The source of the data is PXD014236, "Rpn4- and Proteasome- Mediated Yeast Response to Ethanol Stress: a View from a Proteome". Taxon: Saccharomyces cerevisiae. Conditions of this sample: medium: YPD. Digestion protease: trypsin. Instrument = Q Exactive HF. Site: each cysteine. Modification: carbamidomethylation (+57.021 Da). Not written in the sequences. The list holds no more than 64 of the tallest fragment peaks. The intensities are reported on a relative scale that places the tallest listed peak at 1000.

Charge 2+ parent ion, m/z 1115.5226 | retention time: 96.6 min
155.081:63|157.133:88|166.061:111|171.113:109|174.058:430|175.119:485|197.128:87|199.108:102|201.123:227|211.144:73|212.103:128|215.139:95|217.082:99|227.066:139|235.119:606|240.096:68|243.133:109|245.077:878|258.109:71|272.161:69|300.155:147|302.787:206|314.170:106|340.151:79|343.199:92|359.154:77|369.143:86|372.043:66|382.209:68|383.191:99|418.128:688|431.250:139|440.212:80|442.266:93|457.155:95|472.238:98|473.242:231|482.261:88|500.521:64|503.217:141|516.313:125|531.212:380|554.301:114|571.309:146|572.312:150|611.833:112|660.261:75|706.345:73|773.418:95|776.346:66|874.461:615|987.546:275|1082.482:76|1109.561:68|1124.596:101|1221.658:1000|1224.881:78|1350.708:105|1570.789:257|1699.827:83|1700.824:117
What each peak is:
y1 +R	175.119
y4 +LID	516.313
y6 +QE	773.418
y7 +T	874.461
y8 +I	987.546
y9 +H	1124.596
y10 +P	1221.658
y11 +E	1350.708
y13 +GY	1570.789
y14 +E	1699.827
b1 +[Acetyl]-M	174.058
b3 +ED	418.128
b4 +I	531.212
a4	503.217
int. IT-H2O	197.128
int. IT	215.139
int. ED-CO	217.082
int. ED-H2O	227.066
int. PH	235.119
int. QE-H2O	240.096
int. IE	243.133
int. ED	245.077
int. QE	258.109
int. IEG	300.155
int. ITQ	343.199
int. TQE	359.154
int. ITQE	472.238
y14 isotope	1700.824
Top hit: [Acetyl]-MEDIEGYEPHITQELIDR
Conf.: firm, 99%
Modifications: acetylation on the N-terminus
Formula: C96H148N24O35S
Share of listed intensity explained: 69%
Bonds covered: 12 of 17
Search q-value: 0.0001
Organism: Saccharomyces cerevisiae
Precursor neutral mass: 2229.031 Da